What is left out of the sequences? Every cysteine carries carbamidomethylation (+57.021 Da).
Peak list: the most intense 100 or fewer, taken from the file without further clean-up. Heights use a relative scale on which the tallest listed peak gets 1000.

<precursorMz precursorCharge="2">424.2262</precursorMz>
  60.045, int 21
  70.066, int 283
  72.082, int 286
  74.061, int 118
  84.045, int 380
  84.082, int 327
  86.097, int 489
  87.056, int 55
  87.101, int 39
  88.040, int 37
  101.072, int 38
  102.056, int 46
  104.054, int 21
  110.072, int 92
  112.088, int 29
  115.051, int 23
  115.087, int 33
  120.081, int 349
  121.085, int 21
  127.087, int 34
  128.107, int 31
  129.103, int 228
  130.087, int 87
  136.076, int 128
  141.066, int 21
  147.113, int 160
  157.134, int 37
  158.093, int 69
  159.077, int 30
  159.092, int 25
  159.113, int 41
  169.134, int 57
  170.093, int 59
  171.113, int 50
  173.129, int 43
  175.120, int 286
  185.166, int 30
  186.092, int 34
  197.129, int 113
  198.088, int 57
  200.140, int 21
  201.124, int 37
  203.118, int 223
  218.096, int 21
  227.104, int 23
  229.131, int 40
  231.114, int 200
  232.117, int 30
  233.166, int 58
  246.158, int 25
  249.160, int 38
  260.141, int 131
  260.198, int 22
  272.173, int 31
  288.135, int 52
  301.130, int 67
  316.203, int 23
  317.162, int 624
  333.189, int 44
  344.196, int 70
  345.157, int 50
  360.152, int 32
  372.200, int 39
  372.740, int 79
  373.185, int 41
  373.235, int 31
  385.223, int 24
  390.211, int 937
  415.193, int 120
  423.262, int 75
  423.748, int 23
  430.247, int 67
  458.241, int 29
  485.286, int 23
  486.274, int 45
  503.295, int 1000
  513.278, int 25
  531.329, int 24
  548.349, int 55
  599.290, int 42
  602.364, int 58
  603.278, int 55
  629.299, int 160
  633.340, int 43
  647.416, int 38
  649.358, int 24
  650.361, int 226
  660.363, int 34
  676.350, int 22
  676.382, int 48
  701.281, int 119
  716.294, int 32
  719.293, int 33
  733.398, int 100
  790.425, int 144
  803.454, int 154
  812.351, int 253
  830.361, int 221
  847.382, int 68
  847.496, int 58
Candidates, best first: {"GGT(-18.01)FLGSAR": 0.90}
Elemental formula: C37H58N12O11
Share of listed intensity explained: 47%
Measured neutral mass: 846.438 Da
Residues whose order the peaks leave open: none
Identified fragments:
- y5, 503.295
- y4, 390.211
- a4, 317.162
- Imm-L/I, 86.097
- Imm-F, 120.081
- y1, 175.120
- y6, 650.361
- y8, 790.425
- y7, 733.398
- internal-T(-18.01)FL, 344.196
- y1-NH3, 158.093
- a5, 430.247
- a3, 170.093
- b3, 198.088
- a2, 87.056
- internal-GT(-18.01)F, 288.135
- b4, 345.157
- y3, 333.189
- y6-NH3, 633.340
- y4-NH3, 373.185
- y2-NH3, 229.131
- Imm-L/I iso1, 87.101
- y4-H2O, 372.200
- Imm-R-NH3, 112.088
- b5, 458.241
- y2, 246.158
- y5-H2O, 485.286
- b2, 115.051
- Imm-F iso1, 121.085
- Imm-S, 60.045

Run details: Taxon: Enterobacter cloacae. Sample conditions: strain: ATCC 23355; material: cell lysate; extract: streptavidin enrichment of click-labelled proteins. For digestion, trypsin was used. Run on Q Exactive Plus. These are deconvoluted peaks, so an ion of higher charge, the precursor included, can appear at its 1+ m/z.